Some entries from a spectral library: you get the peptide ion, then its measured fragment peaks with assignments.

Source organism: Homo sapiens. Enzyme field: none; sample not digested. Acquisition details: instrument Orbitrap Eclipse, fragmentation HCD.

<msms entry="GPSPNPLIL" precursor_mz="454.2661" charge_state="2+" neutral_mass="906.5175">
<mz>110.071 118.086 120.081 123.117 127.086 129.055 129.102 130.050 132.102 136.076 143.094 143.118 155.082 181.580 183.149 184.073 184.133 202.107 203.106 210.149 211.144 212.103 224.126 226.118 242.113 244.214 245.186 281.125 285.186 309.156 313.165 318.180 321.156 324.228 337.212 339.167 355.223 394.246 396.189 405.214 408.188 422.241 435.200 436.181 452.250 462.234 479.261 485.286 491.261 521.273 532.254 533.237 549.267 550.264 566.293 577.265 618.325 635.353 645.336 646.320 663.347 742.467 758.412 776.431</mz>
<int>21 10 14 31 24 11 74 11 100 11 18 8 14 12 38 15 18 38 8 47 37 67 14 11 22 19 64 11 11 20 58 9 15 13 39 17 18 19 26 22 13 28 16 14 16 12 9 15 10 23 19 31 10 74 9 10 23 18 27 47 89 8 10 17</int>
<annotation>"" "" "" "" "a2" "" "" "" "y1" "" "" "" "b2" "" "" "" "" "" "" "" "" "" "" "" "b3" "" "y2" "" "" "internal PNP" "" "" "b4-H2O" "internal PLI" "" "b4" "" "" "internal PSPN" "" "" "internal PNPL" "b5-H2O" "b5-NH3" "" "" "" "" "" "" "b6-H2O" "b6-NH3" "" "b6" "" "" "" "a7" "b7-H2O" "b7-NH3" "b7" "" "" "b8"</annotation>
</msms>
Est. probability: 98%

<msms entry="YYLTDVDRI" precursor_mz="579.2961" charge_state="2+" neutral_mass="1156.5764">
<mz>102.055 110.071 119.049 120.081 129.102 130.050 131.081 136.076 140.118 153.066 159.092 169.133 170.093 173.129 187.144 188.071 197.128 199.108 201.124 203.103 203.118 205.097 212.103 215.139 218.096 227.103 231.098 237.124 249.160 250.119 265.118 277.155 282.073 288.204 293.114 299.139 300.083 327.134 340.198 344.182 403.231 440.219 458.153 502.299 504.242 517.274 551.294 587.316 601.295 605.290 615.291 617.326 700.364 701.294 718.374 751.376 796.369 813.448 814.378 831.458 880.432 953.448 958.431 994.521</mz>
<int>2 13 2 16 14 11 2 100 3 3 3 3 8 13 2 8 2 2 3 4 2 4 7 4 5 5 3 5 7 4 2 2 2 11 3 90 4 29 3 5 4 2 4 17 3 3 4 8 2 6 2 21 3 3 70 3 3 6 3 87 5 3 3 14</int>
<annotation>"" "" "" "" "" "" "" "Imm-Y" "" "" "" "" "" "" "internal LT-CO" "" "internal LT-H2O" "" "" "" "" "" "" "internal LT" "" "" "" "" "internal YL-CO" "" "" "internal YL" "" "y2" "" "a2" "" "b2" "" "" "y3" "b3" "" "y4" "" "" "" "" "" "" "" "y5" "y6-H2O" "" "y6" "" "" "y7-H2O" "" "y7" "" "" "" "y8"</annotation>
</msms>
Est. probability: 99%